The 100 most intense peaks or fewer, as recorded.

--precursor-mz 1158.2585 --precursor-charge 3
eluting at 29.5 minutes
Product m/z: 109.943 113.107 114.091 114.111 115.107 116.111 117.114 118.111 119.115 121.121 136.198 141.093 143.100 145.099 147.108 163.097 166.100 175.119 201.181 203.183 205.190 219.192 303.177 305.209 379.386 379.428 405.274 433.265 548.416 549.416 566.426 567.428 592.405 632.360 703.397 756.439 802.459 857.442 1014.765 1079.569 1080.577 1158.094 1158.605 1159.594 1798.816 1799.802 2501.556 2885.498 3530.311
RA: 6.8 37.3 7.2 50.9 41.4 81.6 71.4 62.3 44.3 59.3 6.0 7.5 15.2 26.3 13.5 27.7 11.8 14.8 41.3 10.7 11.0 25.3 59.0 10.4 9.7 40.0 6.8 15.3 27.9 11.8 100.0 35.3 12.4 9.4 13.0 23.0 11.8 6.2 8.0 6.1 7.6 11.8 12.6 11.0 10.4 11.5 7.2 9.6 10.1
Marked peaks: y1 at 175.119 | y2 at 303.177 | y16 at 1798.816 | b2 at 433.265 | b4 at 632.360 | b5 at 703.397 | b6 at 802.459 | b8 at 1079.569 | b9^2 at 756.439 | a2 at 405.274 | tag ion at 305.209 | tag reporter at 113.107 | tag reporter at 114.111 | tag reporter at 115.107 | tag reporter at 116.111 | tag reporter at 117.114 | tag reporter at 118.111 | tag reporter at 119.115 | tag reporter at 121.121 | b8+i at 1080.577
Top candidate: (itraq8)-GAAQAVYNK(itraq8)YPYTTQMQGANFAADQR
Confidence in the match: 90%
Mods: an iTRAQ 8-plex tag on the N-terminus and an iTRAQ 8-plex tag on K9 | Molecular formula: C139[13C]14H234N42[15N]2O46S | Mass error: +2.4 ppm | Explained intensity: 54% | Bonds covered: 9 of 25 | Protein: Phycocyanin alpha subunit (cpcA1, B0JHB6) | Position in protein: 54-79 | Measured neutral mass: 3471.754 Da | Peptide ends: one end was not made by the enzyme

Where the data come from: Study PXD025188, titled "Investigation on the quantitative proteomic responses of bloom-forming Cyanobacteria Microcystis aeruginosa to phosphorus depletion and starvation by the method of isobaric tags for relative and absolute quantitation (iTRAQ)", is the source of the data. The sample was sourced from Microcystis aeruginosa. Digestion was done with trypsin. The measurements used Q Exactive HF as the mass spectrometer and HCD for fragmentation.